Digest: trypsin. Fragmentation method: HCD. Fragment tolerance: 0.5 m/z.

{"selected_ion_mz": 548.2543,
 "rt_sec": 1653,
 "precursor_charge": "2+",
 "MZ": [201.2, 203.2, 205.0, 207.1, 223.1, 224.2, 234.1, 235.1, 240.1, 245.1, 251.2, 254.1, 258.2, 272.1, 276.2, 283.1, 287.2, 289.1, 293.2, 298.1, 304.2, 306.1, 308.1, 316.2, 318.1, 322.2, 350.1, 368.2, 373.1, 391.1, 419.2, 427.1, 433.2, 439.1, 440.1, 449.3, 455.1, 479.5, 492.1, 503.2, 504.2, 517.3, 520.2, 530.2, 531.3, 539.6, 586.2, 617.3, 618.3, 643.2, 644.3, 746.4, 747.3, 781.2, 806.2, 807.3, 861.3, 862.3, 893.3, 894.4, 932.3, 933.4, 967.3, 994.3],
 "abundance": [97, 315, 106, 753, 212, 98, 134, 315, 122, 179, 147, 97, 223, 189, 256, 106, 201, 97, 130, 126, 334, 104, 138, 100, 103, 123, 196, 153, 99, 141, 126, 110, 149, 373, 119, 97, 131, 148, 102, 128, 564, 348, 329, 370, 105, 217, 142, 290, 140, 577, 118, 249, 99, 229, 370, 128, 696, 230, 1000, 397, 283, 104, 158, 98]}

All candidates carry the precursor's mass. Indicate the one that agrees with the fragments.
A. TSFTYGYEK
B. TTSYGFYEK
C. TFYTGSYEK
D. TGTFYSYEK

B
Totals of matched b and y ions: 3 for A, 10 for B, 3 for C and 4 for D.

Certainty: 99%
What each peak is: 893.3 [y7], 643.2 [y5], 894.4 [y7 M+1], 439.1 [y3], 806.2 [y6], 203.2 [b2], 276.2 [y2], 586.2 [y4], 807.3 [y6 M+1], 322.2 [y5++], 440.1 [y3 M+1], 644.3 [y5 M+1], 492.1 [b5-H2O], 994.3 [y8]